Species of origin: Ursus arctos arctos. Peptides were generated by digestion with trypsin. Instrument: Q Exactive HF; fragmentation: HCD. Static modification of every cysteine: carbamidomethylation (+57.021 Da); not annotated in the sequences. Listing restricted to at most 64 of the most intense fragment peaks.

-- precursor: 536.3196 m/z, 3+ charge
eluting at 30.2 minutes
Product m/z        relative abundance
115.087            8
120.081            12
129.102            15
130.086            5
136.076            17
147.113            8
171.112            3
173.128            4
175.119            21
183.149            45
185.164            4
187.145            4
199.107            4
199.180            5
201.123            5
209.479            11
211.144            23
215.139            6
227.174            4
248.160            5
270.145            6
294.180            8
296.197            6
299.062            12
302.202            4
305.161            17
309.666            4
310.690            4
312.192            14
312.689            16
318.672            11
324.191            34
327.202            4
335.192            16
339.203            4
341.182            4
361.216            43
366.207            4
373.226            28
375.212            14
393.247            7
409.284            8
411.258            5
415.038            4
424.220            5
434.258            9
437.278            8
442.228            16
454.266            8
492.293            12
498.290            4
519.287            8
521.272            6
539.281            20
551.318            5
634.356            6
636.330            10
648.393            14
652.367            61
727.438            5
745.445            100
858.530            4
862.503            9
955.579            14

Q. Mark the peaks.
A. 147.11 y1 +K, 248.16 y2 +T, 335.19 y3 +S, 434.26 y4 +V, 648.39 y6 +IT, 745.45 y7 +P, 373.23 y7²⁺, 858.53 y8 +L, 955.58 y9 +P, 199.11 b2 +TP, 327.20 b3 +K, 442.23 b4 +D, 539.28 b5 +P, 270.15 b5²⁺, 652.37 b6 +L, 375.21 b7²⁺ +P, 862.50 b8 +L, 129.10 y1-H2O, 130.09 y1-NH3, 727.44 y7-H2O, 424.22 b4-H2O, 521.27 b5-H2O, 634.36 b6-H2O, 366.21 b7-H2O²⁺, 171.11 a2, 173.13 int TV-CO, 183.15 int PL-CO, 187.15 int IT-CO, 201.12 int TV, 211.14 int PL, 215.14 int IT, 294.18 int PIT-H2O, 312.19 int PIT, 341.18 int PKD, 411.26 int PITV, 454.27 int KDPL, 498.29 int PITVS, 551.32 int PKDPL

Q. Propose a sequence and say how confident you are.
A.
- TPKDPLPLPITVSTK 0.99